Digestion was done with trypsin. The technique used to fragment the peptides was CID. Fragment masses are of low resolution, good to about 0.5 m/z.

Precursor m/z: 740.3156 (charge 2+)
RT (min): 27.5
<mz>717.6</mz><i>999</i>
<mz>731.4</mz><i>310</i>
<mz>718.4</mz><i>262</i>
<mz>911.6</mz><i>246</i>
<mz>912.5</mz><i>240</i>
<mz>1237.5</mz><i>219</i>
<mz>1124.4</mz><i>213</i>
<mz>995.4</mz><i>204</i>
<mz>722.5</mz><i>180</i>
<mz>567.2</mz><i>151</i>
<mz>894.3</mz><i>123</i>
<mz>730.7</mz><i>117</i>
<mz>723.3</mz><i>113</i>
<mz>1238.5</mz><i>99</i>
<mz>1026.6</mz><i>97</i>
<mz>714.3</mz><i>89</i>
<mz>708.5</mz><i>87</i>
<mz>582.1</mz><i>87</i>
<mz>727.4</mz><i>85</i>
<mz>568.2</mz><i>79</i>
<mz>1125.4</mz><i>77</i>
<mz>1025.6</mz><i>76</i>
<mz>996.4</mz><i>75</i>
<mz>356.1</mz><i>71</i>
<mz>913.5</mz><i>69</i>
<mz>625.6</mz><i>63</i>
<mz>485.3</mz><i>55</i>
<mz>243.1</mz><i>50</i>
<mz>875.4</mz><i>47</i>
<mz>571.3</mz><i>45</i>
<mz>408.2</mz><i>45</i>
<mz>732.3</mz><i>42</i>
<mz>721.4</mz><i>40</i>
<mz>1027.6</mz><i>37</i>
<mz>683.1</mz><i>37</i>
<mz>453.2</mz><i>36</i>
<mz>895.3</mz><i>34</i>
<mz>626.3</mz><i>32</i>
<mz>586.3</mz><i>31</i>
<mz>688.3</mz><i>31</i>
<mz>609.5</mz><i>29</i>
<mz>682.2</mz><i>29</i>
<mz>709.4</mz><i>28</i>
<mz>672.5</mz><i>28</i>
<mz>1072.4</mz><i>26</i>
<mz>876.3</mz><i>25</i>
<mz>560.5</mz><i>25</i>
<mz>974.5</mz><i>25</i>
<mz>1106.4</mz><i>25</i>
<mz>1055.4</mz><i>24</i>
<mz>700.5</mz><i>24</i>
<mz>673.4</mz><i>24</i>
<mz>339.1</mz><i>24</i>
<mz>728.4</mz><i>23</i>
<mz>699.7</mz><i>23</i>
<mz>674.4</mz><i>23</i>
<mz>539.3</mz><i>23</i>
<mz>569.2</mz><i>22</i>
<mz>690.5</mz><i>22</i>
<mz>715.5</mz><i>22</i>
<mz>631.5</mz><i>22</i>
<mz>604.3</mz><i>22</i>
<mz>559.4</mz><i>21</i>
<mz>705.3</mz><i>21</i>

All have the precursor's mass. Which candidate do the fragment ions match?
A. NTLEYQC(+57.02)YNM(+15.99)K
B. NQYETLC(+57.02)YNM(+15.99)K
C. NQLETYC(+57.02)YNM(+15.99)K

C, i.e. NQLETYC(+57.02)YNM(+15.99)K. For the b and y ions, the match counts are 5 for A, 7 for B and 13 for C.

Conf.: 0.99
Peaks accounted for: 408.2 (y3) | 571.3 (y4) | 894.3 (y6) | 995.4 (y7) | 1124.4 (y8) | 1237.5 (y9) | 243.1 (b2) | 356.1 (b3) | 485.3 (b4) | 586.3 (b5) | 1072.4 (b8) | 714.3 (y5-NH3) | 1106.4 (y8-H2O) | 339.1 (b3-NH3) | 1055.4 (b8-NH3) | 715.5 (y5-NH3 M+1) | 895.3 (y6 M+1) | 996.4 (y7 M+1) | 1125.4 (y8 M+1) | 1238.5 (y9 M+1)